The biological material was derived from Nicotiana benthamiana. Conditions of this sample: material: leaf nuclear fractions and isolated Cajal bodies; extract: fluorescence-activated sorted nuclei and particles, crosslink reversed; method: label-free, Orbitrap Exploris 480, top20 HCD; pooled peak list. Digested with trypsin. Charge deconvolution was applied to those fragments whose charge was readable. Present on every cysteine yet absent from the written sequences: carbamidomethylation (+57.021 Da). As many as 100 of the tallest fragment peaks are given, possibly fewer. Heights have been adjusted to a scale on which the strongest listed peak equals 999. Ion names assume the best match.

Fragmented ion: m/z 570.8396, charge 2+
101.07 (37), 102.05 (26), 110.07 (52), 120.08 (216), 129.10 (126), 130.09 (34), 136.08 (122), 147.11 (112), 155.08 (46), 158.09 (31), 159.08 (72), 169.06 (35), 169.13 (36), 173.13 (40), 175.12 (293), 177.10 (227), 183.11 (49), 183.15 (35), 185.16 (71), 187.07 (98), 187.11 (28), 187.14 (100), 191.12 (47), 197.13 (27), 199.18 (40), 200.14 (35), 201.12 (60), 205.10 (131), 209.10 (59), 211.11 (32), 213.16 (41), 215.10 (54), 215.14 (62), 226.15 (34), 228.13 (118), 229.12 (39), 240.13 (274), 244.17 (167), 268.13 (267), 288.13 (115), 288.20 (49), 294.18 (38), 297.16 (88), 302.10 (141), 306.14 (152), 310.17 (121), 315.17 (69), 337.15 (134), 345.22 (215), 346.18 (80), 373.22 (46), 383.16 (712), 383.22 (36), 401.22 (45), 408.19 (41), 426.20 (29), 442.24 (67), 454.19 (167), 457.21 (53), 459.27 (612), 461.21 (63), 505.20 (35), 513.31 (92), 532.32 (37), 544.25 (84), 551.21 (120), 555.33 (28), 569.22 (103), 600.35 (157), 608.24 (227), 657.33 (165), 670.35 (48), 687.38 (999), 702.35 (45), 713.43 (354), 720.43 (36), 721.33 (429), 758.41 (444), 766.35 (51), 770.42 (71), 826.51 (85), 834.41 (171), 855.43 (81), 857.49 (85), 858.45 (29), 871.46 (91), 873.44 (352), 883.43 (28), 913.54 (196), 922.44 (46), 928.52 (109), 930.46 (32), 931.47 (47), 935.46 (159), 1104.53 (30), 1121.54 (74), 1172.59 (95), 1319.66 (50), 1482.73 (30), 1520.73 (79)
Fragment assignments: 175.12 [y1 +R], 288.20 [y2 +I], 513.31 [y4 +PQ], 600.35 [y5 +S], 713.43 [y6 +L], 826.51 [y7 +I], 913.54 [y8 +S], 228.13 [b2 +LN], 315.17 [b3 +S], 158.09 [y1-NH3], 211.11 [b2-NH3], 297.16 [b3-H2O], 200.14 [a2], 101.07 [immonium Q]
Peptide call: LNSILSPQIR (confidence 90%)
Precursor error: -1.4 ppm
Backbone bonds with an ion: 7 of 9
Measured neutral mass: 1139.665 Da
Order taken from the database: L1-N2, P7-Q8